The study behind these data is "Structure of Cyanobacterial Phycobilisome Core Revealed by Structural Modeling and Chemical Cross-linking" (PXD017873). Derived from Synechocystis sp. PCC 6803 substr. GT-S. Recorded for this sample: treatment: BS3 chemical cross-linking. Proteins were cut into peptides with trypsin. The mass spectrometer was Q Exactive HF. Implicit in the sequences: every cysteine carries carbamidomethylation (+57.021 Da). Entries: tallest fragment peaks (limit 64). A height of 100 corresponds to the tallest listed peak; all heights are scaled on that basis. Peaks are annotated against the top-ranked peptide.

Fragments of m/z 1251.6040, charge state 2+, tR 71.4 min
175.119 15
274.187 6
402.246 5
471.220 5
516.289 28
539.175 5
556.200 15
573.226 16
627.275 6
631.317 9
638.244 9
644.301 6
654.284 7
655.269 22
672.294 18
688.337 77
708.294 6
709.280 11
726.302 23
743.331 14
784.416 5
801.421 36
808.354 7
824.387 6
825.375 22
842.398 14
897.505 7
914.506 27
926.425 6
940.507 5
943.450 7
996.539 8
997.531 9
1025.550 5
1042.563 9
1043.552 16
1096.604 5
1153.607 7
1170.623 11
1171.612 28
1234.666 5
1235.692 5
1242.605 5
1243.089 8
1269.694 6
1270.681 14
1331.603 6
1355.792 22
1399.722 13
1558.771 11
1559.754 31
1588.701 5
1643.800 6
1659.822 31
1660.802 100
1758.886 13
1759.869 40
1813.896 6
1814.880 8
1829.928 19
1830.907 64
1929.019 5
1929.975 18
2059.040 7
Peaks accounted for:
175.119 y1 +R
274.187 y2 +V
402.246 y3 +Q
516.289 y4 +N
631.317 y5 +D
688.337 y6 +G
801.421 y7 +L
914.506 y8 +L
1043.552 y9 +Q[Deamidated]
1171.612 y10 +Q
1270.681 y11 +V
1399.722 y12 +E
1559.754 y13 +C
1660.802 y14 +T
1759.869 y15 +V
1830.907 y16 +A
1929.975 y17 +V
2059.040 y18 +E
573.226 b6
672.294 b7 +V
743.331 b8 +A
842.398 b9 +V
943.450 b10 +T
1331.603 b13 +CEV
1588.701 b15 +QQ[Deamidated]
1814.880 b17 +LL
1025.550 y9-18
1153.607 y10-18
1813.896 y16-17
556.200 b6-17
654.284 b7-18
655.269 b7-17
726.302 b8-17
824.387 b9-18
825.375 b9-17
926.425 b10-17
644.301 a7
1242.605 precursor-18^2+
1243.089 precursor-17^2+
Proposed peptide: NSAGNEVAVTCEVQQ[Deamidated]LLGDNQVR
Chance of being right: 0.55
Lower-ranked matches: NSAGNEVAVTCEVQ[Deamidated]QLLGDNQVR - 0.45
The site of the modification is ambiguous.
Organism: Synechocystis sp.